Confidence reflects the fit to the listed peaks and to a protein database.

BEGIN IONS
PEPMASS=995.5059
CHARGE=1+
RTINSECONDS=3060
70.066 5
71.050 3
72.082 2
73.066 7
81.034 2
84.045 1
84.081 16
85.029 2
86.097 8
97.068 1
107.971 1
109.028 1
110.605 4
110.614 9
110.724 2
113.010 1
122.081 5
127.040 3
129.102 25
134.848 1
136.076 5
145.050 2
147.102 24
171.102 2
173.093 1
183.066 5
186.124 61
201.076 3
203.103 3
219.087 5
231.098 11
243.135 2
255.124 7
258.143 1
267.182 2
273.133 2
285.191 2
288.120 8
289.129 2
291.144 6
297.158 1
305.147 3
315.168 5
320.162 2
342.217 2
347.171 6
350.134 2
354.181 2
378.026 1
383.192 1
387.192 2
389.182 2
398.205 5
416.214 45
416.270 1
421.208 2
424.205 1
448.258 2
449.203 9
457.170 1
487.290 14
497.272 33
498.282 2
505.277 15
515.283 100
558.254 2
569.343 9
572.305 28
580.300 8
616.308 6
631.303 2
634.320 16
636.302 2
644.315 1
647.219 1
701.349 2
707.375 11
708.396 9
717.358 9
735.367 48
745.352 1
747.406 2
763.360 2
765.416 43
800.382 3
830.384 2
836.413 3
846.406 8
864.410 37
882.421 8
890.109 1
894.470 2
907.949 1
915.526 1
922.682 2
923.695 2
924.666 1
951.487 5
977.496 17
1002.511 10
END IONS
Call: TEGKVGYEL - very high, 99%
PTMs: none; Protein match: U4/U6 small nuclear ribonucleoprotein Prp31 (PRPF31, Q8WWY3); Organism: Homo sapiens; Measured neutral mass: 994.499 Da
Annotated peaks: 424.205 (y3), 580.300 (y5), 708.396 (y6), 765.416 (y7), 231.098 (b2), 288.120 (b3), 416.214 (b4), 515.283 (b5), 572.305 (b6), 735.367 (b7), 864.410 (b8), 243.135 (y2-H2O), 747.406 (y7-H2O), 398.205 (b4-H2O), 497.272 (b5-H2O), 717.358 (b7-H2O), 846.406 (b8-H2O), 203.103 (a2), 487.290 (a5), 707.375 (a7), 836.413 (a8), 977.496 (precursor-H2O), 186.124 (internal-GK), 285.191 (internal-GKV), 297.158 (internal-EGK-H2O), 315.168 (internal-EGK), 320.162 (internal-VGY), 342.217 (internal-GKVG), 350.134 (internal-GYE), 448.258 (internal-KVGY), 449.203 (internal-VGYE), 72.082 (imm(V)), 84.045 (imm(E-H2O)), 84.081 (imm(K-NH3)), 86.097 (imm(L/I)), 136.076 (imm(Y))

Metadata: The sample derives from Homo sapiens. The sample: strain: HMy2.C1R transfected with HLA-B*40:02; material: B lymphoblastoid cells; extract: HLA class I-bound peptides (W6/32 immunoaffinity, acid elution). Which protease was used? None; the peptides were measured undigested. Tandem mass spectra were obtained on Q Exactive by means of HCD fragmentation.